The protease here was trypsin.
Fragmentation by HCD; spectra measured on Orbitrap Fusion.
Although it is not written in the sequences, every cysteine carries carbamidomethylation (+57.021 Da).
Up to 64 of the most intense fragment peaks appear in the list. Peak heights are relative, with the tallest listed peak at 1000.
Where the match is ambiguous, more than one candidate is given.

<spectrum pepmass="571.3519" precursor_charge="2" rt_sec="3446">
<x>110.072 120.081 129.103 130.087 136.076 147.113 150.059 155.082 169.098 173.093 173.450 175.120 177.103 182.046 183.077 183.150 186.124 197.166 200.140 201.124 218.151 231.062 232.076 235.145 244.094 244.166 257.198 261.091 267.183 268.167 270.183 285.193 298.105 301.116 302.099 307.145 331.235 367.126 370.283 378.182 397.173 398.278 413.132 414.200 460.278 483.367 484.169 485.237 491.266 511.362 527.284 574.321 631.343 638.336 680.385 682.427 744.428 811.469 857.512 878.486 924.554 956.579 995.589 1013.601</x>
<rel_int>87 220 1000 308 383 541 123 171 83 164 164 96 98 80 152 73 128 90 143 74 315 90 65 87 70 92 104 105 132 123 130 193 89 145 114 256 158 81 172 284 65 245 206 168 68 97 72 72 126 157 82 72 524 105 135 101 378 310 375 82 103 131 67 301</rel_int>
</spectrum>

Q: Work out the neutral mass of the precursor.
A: The calculation (m/z − 1.00728) × 2 returns 1140.689 Da.

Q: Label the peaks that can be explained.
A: 147.113 y1, 218.151 y2, 331.235 y3, 460.278 y4, 574.321 y5, 631.343 y6, 744.428 y7, 857.512 y8, 956.579 y9, 1013.601 y10, 186.124 b2, 285.193 b3, 398.278 b4, 511.362 b5, 682.427 b7, 811.469 b8, 924.554 b9, 995.589 b10, 129.103 y1-H2O, 130.087 y1-NH3, 200.140 y2-H2O, 201.124 y2-NH3, 169.098 b2-NH3, 267.183 b3-H2O, 268.167 b3-NH3, 257.198 a3, 370.283 a4, 483.367 a5, 244.094 internal-NE, 270.183 internal-GVL, 301.116 internal-GNE, 414.200 internal-IGNE

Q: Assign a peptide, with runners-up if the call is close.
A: KGVLIGNELAK [99%]

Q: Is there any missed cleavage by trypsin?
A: 1, located after K1.

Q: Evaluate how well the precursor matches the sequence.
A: The theoretical value, m/z 571.3506, yields a relative error of +2.3 ppm.

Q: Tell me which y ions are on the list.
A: y1, y2, y3, y4, y5, y6, y7, y8, y9 and y10.